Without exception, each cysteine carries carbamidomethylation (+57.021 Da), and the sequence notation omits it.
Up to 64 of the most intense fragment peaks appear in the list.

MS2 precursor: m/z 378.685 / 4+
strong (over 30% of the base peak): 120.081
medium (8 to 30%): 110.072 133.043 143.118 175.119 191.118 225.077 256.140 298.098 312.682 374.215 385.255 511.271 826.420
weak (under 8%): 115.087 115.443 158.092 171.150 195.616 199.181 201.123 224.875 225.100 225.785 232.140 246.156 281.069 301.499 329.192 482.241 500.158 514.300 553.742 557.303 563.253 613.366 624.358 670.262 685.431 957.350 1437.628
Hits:
1) FAGICHSDIHQAR (confidence 99%)
Mods: only the fixed ones
Formula: C64H98N22O19S
Explained intensity: 69%
Bonds covered: 7 of 12
Order not fixed by the main ion series: F1-C5, S7-D8
Ion assignments: 120.081 imm(F); 110.072 imm(H); 374.215 y3; 826.420 y7; 511.271 y4; 256.140 y4^2+; 175.119 y1; 312.682 y5^2+; 298.098 internal CH; 133.043 imm(C(cam)); 191.118 a2; 624.358 y5; 246.156 y2; 482.241 y8^2+; 553.742 y9-17^2+; 158.092 y1-17; 225.100 internal HS; 500.158 internal CHSD

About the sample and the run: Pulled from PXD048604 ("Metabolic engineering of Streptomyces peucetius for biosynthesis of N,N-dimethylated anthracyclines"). The sample is from Streptomyces peucetius subsp. caesius. The protease used was trypsin. The mass spectrometer used was Q Exactive HF, with HCD as the fragmentation method.